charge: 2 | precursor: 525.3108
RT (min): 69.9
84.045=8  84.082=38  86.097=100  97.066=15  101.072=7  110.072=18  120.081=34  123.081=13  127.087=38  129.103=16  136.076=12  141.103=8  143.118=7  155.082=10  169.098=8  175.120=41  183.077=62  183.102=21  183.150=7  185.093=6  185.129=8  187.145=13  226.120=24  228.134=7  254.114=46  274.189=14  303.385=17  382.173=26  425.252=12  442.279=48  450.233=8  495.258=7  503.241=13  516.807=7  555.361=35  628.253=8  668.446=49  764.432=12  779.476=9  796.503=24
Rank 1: [+27.9949]-GPAQIIPAVR
Conf.: probable
Modifications: formylation on the N-terminus
Bond coverage: 7 of 9
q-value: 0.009
Identified fragments:
84.045=8(Q-NH3 immonium)  84.082=38(?)  86.097=100(L/I immonium)  97.066=15(?)  101.072=7(Q immonium)  110.072=18(?)  120.081=34(?)  123.081=13(?)  127.087=38(?)  129.103=16(?)  136.076=12(?)  141.103=8(int(PA-CO))  143.118=7(?)  155.082=10(a2)  169.098=8(int(PA))  175.120=41(y1)  183.077=62(b2)  183.102=21(?)  183.150=7(?)  185.093=6(?)  185.129=8(?)  187.145=13(?)  226.120=24(a3)  228.134=7(?)  254.114=46(b3)  274.189=14(y2)  303.385=17(?)  382.173=26(b4)  425.252=12(y4-NH3)  442.279=48(y4)  450.233=8(?)  495.258=7(b5)  503.241=13(?)  516.807=7(?)  555.361=35(y5)  628.253=8(?)  668.446=49(y6)  764.432=12(?)  779.476=9(y7-NH3)  796.503=24(y7)

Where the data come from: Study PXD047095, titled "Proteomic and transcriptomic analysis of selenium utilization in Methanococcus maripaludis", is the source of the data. The sample was sourced from Methanococcus maripaludis. The proteins were cleaved with trypsin. MS instrument: Q Exactive | fragmentation: HCD.